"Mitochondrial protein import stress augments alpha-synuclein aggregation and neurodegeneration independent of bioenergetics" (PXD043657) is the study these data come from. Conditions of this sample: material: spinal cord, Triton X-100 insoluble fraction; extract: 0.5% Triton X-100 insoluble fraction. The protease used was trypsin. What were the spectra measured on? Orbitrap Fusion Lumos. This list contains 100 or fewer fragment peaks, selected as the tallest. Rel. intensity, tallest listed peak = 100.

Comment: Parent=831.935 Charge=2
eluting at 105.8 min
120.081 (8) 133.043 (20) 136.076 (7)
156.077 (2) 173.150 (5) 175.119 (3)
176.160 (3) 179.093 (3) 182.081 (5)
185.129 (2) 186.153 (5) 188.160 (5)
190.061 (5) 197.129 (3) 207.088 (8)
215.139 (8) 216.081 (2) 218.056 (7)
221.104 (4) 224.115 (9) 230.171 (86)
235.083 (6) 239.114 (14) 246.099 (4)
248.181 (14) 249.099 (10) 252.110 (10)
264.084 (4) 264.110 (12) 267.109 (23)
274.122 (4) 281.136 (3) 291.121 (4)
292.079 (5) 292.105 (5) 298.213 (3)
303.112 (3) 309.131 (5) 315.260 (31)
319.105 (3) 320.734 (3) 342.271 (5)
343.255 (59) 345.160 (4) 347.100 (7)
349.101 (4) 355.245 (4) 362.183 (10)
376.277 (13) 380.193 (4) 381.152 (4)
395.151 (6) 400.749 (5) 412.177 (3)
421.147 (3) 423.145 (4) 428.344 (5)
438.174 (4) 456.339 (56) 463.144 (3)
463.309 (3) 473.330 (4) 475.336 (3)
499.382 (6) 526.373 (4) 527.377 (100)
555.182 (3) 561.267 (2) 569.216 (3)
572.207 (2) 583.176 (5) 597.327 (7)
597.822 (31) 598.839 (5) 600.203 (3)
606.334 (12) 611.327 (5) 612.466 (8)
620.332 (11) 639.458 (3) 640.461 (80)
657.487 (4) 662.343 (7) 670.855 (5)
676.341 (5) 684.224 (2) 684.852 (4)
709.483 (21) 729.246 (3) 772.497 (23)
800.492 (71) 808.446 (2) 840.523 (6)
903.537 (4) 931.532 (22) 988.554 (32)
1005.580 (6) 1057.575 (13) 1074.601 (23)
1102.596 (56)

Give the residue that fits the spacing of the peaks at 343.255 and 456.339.
The step is 113.084; leucine or isoleucine (L/I) has residue mass 113.084 and matches it.

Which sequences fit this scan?
(+229.16)-ILALC(+57.02)MGNHELY
Chance of being right: 0.99

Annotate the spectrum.
133.043 immonium C(cam); 136.076 immonium Y; 182.081 y1; 185.129 int LA; 224.115 int NH-28; 230.171 whole tag; 239.114 int HE-28; 249.099 int HE-18; 252.110 int NH; 264.084 int C(+57.02)M-28; 267.109 int HE; 274.122 int LC(+57.02); 292.079 int C(+57.02)M; 298.213 int LAL; 303.112 int MGN; 309.131 int GNH; 315.260 a1; 343.255 b1; 345.160 int ALC(+57.02); 349.101 int C(+57.02)MG; 362.183 int HEL-18; 380.193 int HEL; 381.152 int NHE; 428.344 a2; 438.174 int GNHE; 456.339 b2; 463.144 int C(+57.02)MGN; 499.382 a3; 527.377 b3; 561.267 y4; 611.327 b9-18^2; 612.466 a4; 620.332 b9^2; 640.461 b4; 676.341 b10-17^2; 684.852 b10^2; 772.497 a5; 800.492 b5; 903.537 a6; 931.532 b6; 988.554 b7; 1074.601 a8; 1102.596 b8

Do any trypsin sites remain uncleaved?
No site was missed.

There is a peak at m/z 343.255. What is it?
m/z 343.255 is assigned as b1, that is, the first residue (I), charge 1+.